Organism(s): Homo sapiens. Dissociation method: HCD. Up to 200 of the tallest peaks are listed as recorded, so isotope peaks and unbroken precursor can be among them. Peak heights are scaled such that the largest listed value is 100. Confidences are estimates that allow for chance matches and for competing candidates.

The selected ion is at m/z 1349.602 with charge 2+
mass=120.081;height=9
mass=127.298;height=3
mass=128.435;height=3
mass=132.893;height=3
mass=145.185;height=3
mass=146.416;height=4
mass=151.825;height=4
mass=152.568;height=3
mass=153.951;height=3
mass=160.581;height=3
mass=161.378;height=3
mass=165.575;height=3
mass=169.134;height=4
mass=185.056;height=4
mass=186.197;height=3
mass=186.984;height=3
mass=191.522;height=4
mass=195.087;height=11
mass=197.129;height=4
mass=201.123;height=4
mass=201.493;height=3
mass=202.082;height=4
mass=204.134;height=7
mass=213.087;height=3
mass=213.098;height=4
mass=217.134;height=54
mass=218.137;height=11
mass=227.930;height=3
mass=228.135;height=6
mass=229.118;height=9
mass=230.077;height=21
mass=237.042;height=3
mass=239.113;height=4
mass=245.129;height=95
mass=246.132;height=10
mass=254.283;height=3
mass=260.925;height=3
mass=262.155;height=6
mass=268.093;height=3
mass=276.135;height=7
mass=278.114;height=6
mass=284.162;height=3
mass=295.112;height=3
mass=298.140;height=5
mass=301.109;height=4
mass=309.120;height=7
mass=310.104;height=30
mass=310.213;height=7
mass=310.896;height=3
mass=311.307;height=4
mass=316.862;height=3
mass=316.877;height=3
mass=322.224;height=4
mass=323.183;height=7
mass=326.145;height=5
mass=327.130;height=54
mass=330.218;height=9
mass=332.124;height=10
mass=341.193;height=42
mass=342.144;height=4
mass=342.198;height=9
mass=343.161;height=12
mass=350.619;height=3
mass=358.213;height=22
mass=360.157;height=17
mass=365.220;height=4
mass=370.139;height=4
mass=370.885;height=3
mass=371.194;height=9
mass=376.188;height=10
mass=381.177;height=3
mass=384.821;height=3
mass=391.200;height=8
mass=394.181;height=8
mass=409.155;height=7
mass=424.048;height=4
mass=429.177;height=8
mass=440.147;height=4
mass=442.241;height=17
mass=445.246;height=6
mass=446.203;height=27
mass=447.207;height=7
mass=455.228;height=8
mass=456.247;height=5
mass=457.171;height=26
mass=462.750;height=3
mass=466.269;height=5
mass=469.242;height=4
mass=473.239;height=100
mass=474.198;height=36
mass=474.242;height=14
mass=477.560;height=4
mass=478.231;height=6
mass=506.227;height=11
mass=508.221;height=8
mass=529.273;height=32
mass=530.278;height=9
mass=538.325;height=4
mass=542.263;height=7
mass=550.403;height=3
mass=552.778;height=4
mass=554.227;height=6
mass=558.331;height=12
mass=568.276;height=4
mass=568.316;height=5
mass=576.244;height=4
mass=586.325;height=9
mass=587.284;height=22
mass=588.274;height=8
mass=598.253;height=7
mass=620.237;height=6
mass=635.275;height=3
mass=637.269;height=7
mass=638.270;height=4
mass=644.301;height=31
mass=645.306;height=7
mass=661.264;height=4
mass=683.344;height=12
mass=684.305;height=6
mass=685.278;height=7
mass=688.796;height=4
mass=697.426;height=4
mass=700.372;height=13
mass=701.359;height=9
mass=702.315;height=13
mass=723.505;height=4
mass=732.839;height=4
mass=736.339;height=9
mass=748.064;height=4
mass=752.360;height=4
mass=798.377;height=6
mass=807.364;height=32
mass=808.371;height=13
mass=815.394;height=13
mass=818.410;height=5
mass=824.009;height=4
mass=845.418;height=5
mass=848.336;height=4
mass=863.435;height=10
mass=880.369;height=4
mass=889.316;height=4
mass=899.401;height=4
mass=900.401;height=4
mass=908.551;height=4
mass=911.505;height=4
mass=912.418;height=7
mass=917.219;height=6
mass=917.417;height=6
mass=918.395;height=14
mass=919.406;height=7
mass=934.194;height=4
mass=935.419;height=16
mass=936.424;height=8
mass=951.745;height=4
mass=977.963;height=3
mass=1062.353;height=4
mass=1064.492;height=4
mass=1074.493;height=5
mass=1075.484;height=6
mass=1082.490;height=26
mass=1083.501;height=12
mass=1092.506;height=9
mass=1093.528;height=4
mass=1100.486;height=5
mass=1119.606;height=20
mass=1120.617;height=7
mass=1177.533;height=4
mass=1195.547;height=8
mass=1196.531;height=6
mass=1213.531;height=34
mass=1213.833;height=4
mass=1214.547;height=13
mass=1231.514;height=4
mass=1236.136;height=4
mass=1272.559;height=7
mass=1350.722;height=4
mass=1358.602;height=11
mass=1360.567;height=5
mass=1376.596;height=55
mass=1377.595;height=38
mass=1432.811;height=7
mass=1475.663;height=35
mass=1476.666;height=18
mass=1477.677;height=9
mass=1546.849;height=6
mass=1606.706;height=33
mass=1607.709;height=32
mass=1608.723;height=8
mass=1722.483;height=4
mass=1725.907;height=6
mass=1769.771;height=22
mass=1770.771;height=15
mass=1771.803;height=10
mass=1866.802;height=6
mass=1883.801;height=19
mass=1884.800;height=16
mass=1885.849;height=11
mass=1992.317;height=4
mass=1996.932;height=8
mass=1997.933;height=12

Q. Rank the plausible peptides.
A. NDPFIDLNYMVYMFQYDSTHGK, 99%

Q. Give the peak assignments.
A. y2 (204.134) | y3 (341.193) | y4 (442.241) | y5 (529.273) | y6 (644.301) | y7 (807.364) | y8 (935.419) | y9 (1082.490) | y10 (1213.531) | y11 (1376.596) | y11^2 (688.796) | y12 (1475.663) | y13 (1606.706) | y14 (1769.771) | y15 (1883.801) | b2 (230.077) | b3 (327.130) | b4 (474.198) | b5 (587.284) | b6 (702.315) | b7 (815.394) | b9 (1092.506) | y3-18 (323.183) | y8-18 (917.417) | y8-17 (918.395) | y19-18^2 (1177.533) | b3-18 (309.120) | b3-17 (310.104) | b4-17 (457.171) | b6-18 (684.305) | b6-17 (685.278) | b8-17 (912.418) | b9-18 (1074.493) | b9-17 (1075.484) | a2 (202.082) | a4 (446.203) | internal-HG (195.087) | internal-ID-28 (201.123) | internal-DP (213.087) | internal-PF-28 (217.134) | internal-LN (228.135) | internal-ID (229.118) | internal-TH (239.113) | internal-PF (245.129) | internal-FQ (276.135) | internal-NY (278.114) | internal-YM (295.112) | internal-STH (326.145) | internal-DLN (343.161) | internal-PFI (358.213) | internal-DPF (360.157) | internal-FID (376.188) | internal-LNY (391.200) | internal-YMV (394.181) | internal-NYM (409.155) | internal-IDLN (456.247) | internal-DPFI (473.239) | internal-DLNY (506.227) | internal-NYMV (508.221) | internal-FQYD (554.227) | internal-PFIDL (586.325) | internal-PFIDLN (700.372) | immonium F (120.081) | internal-PF-28 13C (218.137) | internal-PF 13C (246.132) | y3 13C (342.198) | a4 13C (447.207) | internal-DPFI 13C (474.242) | y5 13C (530.278) | y6 13C (645.306) | y7 13C (808.371) | y8-17 13C (919.406) | y8 13C (936.424) | y9 13C (1083.501) | y11 13C (1377.595) | y12 13C (1476.666) | y12 13C2 (1477.677) | y13 13C (1607.709) | y13 13C2 (1608.723) | y14 13C (1770.771) | y15 13C (1884.800)

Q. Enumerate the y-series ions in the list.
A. y2, y3, y4, y5, y6, y7, y8, y9, y10, y11, y12, y13, y14 and y15.

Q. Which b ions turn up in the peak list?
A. b2, b3, b4, b5, b6, b7 and b9.